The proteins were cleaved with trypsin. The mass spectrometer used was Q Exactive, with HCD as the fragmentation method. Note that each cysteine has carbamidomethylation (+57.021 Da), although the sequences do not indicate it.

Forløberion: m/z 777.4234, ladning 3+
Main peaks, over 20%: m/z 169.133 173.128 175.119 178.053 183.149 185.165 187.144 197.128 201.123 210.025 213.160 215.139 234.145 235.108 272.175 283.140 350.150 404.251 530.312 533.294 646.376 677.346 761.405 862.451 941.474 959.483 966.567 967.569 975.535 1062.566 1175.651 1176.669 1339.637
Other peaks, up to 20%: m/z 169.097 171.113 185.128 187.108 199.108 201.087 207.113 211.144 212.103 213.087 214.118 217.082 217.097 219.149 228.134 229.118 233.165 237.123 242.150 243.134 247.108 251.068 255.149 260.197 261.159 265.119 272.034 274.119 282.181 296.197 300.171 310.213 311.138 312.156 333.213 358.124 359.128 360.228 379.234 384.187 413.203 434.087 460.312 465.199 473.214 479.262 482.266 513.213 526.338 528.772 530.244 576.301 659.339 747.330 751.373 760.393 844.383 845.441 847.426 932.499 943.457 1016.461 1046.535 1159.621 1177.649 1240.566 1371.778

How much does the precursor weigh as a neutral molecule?
Subtract 1.00728 from the m/z and multiply the result by 3: 2329.248 Da.

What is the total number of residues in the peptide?
It contains 22 residues.

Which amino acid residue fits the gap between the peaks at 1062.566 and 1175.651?
They sit 113.085 apart, and that matches leucine or isoleucine (L/I) (residue mass 113.084).

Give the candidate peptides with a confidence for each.
#1 LVFSETPANPVLSLTDIEAVSK: 99%

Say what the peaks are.
185.17 is a2, 213.16 is b2, 234.15 is y2, 283.14 is internal PAN, 310.21 is internal PVL, 333.21 is y3, 360.23 is b3, 384.19 is internal TPAN, 404.25 is y4, 465.20 is internal FSET, 479.26 is y9-H2O(2+), 533.29 is y5, 576.30 is b5, 646.38 is y6, 659.34 is b6-H2O, 677.35 is b6, 761.41 is y7, 845.44 is b8, 862.45 is y8, 941.47 is b9-H2O, 959.48 is b9, 975.54 is y9, 1062.57 is y10, 1175.65 is y11, 1371.78 is y13